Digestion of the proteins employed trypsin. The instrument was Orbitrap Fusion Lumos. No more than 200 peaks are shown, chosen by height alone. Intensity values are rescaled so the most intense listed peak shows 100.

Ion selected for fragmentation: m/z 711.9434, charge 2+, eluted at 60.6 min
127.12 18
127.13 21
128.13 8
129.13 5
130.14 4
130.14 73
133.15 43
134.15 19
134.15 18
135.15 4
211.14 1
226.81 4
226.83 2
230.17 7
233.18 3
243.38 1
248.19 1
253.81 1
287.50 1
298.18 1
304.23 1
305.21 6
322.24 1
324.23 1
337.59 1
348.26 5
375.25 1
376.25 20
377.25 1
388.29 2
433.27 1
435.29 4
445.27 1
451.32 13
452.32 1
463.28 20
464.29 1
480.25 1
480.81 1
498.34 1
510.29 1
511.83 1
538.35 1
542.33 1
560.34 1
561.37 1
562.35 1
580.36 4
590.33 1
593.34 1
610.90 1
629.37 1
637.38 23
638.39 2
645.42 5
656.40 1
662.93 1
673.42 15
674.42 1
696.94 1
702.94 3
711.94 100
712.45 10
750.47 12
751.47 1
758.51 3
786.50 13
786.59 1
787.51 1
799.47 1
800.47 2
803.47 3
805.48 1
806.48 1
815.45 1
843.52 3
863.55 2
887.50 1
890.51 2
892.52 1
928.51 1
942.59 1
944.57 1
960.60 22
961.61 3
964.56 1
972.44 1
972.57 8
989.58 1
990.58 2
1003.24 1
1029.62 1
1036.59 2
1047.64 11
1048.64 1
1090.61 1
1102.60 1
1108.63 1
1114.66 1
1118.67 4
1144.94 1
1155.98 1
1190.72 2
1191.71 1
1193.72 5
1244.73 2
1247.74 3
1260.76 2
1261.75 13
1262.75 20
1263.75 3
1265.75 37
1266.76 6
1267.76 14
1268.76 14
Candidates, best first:
1. (+304.21)-ASPLLGEK(+304.21) [very strong]
Mods: a TMTpro tag on the N-terminus and a TMTpro tag on K8
Molecular formula: C52[13C]14H113N11[15N]4O18
Precursor mass error: -1.2 ppm
Matched intensity: 75%
Backbone bonds with an ion: 7 of 7
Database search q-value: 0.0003
Residues whose order the peaks leave open: none
Interpreted peaks:
reporter ion	127.12
reporter ion	127.13
reporter ion	128.13
reporter ion	129.13
reporter ion	130.14
reporter ion	130.14
reporter ion	133.15
reporter ion	134.15
reporter ion	134.15
reporter ion	135.15
internal PL	211.14
internal SPL	298.18
cleaved tag	305.21
internal PLL	324.23
a1	348.26
b1	376.25
b1+i	377.25
a2	435.29
b2-H2O	445.27
y1	451.32
y1+i	452.32
b2	463.28
b2+i	464.29
y6²⁺	480.81
internal PLLGE	510.29
b3-H2O	542.33
b3	560.34
y2-H2O	562.35
y2	580.36
y3	637.38
y3+i	638.39
a4	645.42
b4	673.42
b4+i	674.42
prec-H2O²⁺	702.94
prec²⁺	711.94
prec²⁺+i	712.45
y4	750.47
y4+i	751.47
a5	758.51
b5	786.50
b5+i	787.51
b6	843.52
y5	863.55
y6-H2O	942.59
a7	944.57
y6	960.60
y6+i	961.61
b7	972.57
y7-H2O	1029.62
y7	1047.64
y7+i	1048.64